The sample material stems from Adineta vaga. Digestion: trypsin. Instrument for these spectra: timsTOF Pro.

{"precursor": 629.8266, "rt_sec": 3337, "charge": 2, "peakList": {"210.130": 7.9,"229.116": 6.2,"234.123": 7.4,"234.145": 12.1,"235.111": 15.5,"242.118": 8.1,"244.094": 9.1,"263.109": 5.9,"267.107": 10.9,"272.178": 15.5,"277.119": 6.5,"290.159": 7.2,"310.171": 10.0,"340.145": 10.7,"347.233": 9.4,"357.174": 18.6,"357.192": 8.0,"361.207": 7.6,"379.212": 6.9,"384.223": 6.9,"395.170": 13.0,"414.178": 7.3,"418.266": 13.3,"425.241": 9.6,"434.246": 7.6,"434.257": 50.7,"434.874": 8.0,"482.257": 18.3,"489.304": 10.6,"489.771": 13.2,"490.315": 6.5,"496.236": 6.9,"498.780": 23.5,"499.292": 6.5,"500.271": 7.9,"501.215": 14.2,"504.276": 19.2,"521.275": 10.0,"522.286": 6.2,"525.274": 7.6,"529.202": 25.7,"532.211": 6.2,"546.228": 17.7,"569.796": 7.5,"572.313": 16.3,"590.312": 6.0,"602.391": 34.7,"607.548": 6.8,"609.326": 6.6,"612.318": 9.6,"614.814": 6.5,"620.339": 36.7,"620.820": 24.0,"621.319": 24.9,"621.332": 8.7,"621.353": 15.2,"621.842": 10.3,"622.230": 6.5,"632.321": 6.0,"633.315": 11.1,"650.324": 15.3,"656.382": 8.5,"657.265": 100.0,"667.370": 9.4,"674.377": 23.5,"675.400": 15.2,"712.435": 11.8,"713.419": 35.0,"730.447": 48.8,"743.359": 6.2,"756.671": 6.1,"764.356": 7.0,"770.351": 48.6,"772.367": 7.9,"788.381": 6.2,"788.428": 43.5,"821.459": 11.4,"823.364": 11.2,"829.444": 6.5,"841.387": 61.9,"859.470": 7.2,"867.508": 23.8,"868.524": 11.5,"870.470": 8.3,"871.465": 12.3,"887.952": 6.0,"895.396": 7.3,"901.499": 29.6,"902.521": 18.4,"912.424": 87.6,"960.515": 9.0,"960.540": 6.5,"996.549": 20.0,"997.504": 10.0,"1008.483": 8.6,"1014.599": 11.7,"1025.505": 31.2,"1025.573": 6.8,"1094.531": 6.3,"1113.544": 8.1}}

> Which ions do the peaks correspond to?
y2 (234.145), a2 (235.111), internal FE (277.119), y3 (347.233), internal HQI (379.212), internal QIAA (384.223), internal EHQ (395.170), internal FEH (414.178), y4 (418.266), y8++ (434.257), y5 (489.304), y9-H2O++ (489.771), y9++ (498.780), a4 (501.215), b4 (529.202), y10++ (572.313), y6 (602.391), parent-H2O++ (620.820), parent-NH3++ (621.319), b5 (657.265), y7-H2O (712.435), y7-NH3 (713.419), y7 (730.447), b6 (770.351), b7 (841.387), y8 (867.508), b8-NH3 (895.396), b8 (912.424), y9 (996.549), b9-NH3 (1008.483), b9 (1025.505), b10-H2O (1094.531)

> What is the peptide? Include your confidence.
- DFEHQIAALSK 99%